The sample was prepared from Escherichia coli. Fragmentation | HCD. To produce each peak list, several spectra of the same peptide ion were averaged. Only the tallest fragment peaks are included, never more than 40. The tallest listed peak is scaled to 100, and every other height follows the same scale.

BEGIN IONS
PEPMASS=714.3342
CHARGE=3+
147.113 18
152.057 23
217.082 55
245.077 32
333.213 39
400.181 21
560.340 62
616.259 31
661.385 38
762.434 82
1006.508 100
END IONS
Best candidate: DTN[Deamidated]GNLYAADVN[Deamidated]ETTGAVSVK
ID confidence: favoured, 75%
Competing matches: DTNGN[Deamidated]LYAADVN[Deamidated]ETTGAVSVK [outside chance, 10%]
The peaks do not settle the modification site.
Protein match: Flagellin (fliC, P04949) | Species: Escherichia coli
Fragment matches (best match): [(1006.508, "y10"), (762.434, "y8"), (560.340, "y6"), (217.082, "b2"), (333.213, "y3"), (661.385, "y7"), (245.077, "N[Deamidated]E internal"), (616.259, "b6"), (400.181, "N[Deamidated]GNL internal"), (147.113, "y1")]